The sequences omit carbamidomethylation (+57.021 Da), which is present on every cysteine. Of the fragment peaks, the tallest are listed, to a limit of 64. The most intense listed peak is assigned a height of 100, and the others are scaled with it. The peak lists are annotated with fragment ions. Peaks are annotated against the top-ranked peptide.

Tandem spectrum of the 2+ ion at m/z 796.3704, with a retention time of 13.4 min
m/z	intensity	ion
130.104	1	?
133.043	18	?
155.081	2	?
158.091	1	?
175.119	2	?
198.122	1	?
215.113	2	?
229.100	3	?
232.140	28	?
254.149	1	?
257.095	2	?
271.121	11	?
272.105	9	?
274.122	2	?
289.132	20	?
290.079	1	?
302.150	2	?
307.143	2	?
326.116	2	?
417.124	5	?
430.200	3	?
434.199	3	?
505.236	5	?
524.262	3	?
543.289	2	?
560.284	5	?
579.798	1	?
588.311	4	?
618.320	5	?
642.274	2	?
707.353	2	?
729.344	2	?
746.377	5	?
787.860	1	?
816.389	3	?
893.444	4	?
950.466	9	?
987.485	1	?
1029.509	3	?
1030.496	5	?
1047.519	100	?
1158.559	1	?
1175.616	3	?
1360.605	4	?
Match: unassigned

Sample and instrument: Sampled organism(s): Homo sapiens. The study maps O-glucosylation of EGF repeats on fibrillin-1, fibrillin-2 and LTBP1 by the O-glucosyltransferases POGLUT2 and POGLUT3. Endogenous FBN1 immunoprecipitated from primary dermal fibroblast medium and recombinant protein fragments expressed in wild-type or POGLUT2/3 double-knockout HEK293T cells were digested and analysed by LC-MS/MS to find and quantify modified peptides. The sample: strain: HEK293T; material: recombinant protein purified from conditioned medium; genotype: wild type; protein: FBN1 N-terminal fragment. Digest: trypsin. Precursors were fragmented using HCD; instrument: Q Exactive.